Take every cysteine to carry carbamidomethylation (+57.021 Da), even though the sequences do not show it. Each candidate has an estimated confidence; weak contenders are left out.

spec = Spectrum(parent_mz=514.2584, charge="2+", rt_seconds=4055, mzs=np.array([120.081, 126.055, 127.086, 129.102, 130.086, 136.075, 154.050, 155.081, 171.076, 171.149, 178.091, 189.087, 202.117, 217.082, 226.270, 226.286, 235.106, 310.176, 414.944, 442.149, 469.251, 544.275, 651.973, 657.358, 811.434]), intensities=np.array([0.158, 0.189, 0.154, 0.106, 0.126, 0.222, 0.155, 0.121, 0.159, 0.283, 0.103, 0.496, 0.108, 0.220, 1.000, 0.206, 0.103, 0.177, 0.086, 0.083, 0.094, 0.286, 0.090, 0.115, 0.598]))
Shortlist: {"SEGPLSFYK": 0.99}
Chemical formula: C48H70N10O15; Theoretical neutral mass: 1026.5022 Da; Error: +0.0 ppm; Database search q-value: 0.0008; Observed mass: 1026.502 Da
Marked peaks: 811.434 is y7; 189.087 is a2; 544.275 is y4; 136.075 is Y immonium; 217.082 is b2; 310.176 is y2; 120.081 is F immonium; 127.086 is int GP-CO; 130.086 is y1-NH3; 155.081 is int GP; 657.358 is y5; 129.102 is y1-H2O; 235.106 is int SF

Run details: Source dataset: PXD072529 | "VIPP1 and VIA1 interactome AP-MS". Species listed for the study: Synechocystis sp. PCC 6803 and Chlamydomonas reinhardtii. Digitonin lysis, anti-VIPP1 (Protein A Dynabeads) or anti-FLAG M2 immunoprecipitation, SDS-PAGE, in-gel reduction, alkylation and trypsin digestion; nano-LC C18 with Orbitrap Exploris 480 FAIMS DDA or Orbitrap Astral DIA. Sample conditions: extract: co-immunoprecipitation eluate, in-gel trypsin digest. The proteins were cleaved with trypsin. The peptide ions were fragmented by HCD.